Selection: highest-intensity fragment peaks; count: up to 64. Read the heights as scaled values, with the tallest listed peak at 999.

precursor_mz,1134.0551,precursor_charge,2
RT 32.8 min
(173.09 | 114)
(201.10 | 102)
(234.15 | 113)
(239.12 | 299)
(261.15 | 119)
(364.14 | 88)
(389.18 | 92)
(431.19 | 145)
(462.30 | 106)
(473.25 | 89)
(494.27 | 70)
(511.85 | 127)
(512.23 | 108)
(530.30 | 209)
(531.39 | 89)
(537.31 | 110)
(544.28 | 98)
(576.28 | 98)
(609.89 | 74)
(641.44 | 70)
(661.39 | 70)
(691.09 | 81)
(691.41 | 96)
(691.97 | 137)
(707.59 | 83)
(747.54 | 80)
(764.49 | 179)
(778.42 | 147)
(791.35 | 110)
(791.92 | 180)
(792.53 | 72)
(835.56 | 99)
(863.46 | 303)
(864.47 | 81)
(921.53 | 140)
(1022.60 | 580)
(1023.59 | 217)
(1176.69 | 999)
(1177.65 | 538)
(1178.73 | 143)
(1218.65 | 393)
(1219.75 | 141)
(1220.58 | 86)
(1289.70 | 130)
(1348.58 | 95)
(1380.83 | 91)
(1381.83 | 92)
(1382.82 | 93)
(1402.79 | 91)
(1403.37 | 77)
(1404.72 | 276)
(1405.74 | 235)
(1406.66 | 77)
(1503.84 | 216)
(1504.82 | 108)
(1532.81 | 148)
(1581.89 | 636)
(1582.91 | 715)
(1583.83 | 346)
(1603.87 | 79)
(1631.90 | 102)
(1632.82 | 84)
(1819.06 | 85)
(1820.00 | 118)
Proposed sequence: KYNMQVVGPNC[Carbamidomethyl]LGVMNLDSK (prob. 90%)
PTMs: carbamidomethylation on C11; Monoisotopic mass: 2266.0908 Da; Backbone bonds with an ion: 6 of 19; Organism: Nitrosopumilus maritimus; Measured neutral mass: 2266.096 Da
Ion assignments: 234.15 y2 | 389.18 b3-NH3 | 462.30 y4 | 537.31 b4 | 576.28 y5 | 707.59 y6 | 747.54 b6-NH3 | 764.49 b6 | 835.56 a7 | 863.46 y8 or b7 | 1404.72 y13 or b12 | 1503.84 y14 | 1504.82 y14+i | 1532.81 a14

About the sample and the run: The sample material stems from Nitrosopumilus maritimus SCM1. Sample conditions: strain: SCM1; material: whole cells; medium: trace metal clean medium with 1 mM ammonia. Digestion was done with trypsin. These spectra were measured on Orbitrap Fusion. Fragment m/z values are accurate only to about 0.5.